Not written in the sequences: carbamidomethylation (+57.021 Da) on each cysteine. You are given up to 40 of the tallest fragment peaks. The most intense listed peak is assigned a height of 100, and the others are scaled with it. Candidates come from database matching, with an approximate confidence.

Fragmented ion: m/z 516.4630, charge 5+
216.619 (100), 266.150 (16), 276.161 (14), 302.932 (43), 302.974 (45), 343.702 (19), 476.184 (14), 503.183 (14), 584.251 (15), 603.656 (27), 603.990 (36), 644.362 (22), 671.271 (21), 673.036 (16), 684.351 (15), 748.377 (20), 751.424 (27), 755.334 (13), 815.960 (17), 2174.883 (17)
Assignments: 343.702 y6++; 684.351 y11++; 748.377 y12++ +Q; 603.656 y15+++ +SLL; 503.183 b4; 671.271 b6 +PA; 266.150 internal-PPA; 603.990 y15+++ M+1
Peptide call: M(ox)EEPPAVSLLQDWSRHPQGTKR
Match confidence: probable, 90%
PTMs: oxidation on M1; Monoisotopic mass: 2577.2758 Da; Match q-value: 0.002; Organism: Homo sapiens; Neutral mass: 2577.279 Da; Order not shown by the fragments: M1-P4, P5-A6, S8-L10, D12-H16, P17-R22

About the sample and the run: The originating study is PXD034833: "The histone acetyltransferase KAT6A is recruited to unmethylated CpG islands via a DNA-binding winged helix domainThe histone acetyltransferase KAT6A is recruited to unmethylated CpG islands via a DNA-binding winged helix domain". Taxon: Homo sapiens. Conditions of this sample: strain: HEK293; material: cells; extract: FLAG immunoprecipitation. The protein sample was treated with trypsin for digestion. Spectra were acquired by HCD fragmentation; the instrument was Q Exactive HF.